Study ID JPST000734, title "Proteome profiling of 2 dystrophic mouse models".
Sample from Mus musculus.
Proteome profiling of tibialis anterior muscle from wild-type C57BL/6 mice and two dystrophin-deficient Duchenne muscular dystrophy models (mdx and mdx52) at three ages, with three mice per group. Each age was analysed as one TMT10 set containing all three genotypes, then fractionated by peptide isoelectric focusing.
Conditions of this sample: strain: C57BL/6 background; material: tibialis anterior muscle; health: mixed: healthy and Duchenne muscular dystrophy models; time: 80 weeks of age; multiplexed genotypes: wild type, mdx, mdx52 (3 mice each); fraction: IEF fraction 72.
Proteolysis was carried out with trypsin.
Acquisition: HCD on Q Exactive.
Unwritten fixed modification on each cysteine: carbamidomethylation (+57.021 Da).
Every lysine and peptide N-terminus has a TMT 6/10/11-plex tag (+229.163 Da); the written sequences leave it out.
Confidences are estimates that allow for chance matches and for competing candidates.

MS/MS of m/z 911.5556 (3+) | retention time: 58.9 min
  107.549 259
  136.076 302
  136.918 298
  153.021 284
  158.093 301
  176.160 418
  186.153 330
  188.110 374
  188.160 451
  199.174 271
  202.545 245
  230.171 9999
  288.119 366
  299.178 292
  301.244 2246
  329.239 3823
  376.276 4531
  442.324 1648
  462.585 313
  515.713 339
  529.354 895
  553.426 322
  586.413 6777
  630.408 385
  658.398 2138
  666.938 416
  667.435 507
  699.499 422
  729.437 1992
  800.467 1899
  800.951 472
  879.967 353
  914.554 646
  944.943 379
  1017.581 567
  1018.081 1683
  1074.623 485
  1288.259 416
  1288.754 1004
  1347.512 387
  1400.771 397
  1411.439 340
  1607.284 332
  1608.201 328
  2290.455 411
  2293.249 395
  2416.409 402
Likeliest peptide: VLSEAAISASLEKFEIPLK, confident
Monoisotopic mass: 2731.6344 Da; Mass error: +3.9 ppm; Matched intensity: 75%; Cleavages seen: 10 of 18; Protein match: Fatty acid CoA ligase Acsl3 (Acsl3, Q9CZW4); Precursor neutral mass: 2731.645 Da; Residues whose order the peaks leave open: I7-E12, K13-E15, P17-L18
Matched peaks: {"230.171": "intact tag", "288.119": "int(SEA)", "301.244": "a1", "329.239": "b1", "376.276": "y1", "442.324": "b2", "529.354": "b3", "586.413": "y3", "630.408": "a4", "658.398": "b4", "666.938": "y7(2+)", "667.435": "y7(2+) isotope", "699.499": "y4", "729.437": "b5", "800.467": "b6", "1017.581": "b15(2+)", "1400.771": "b12"}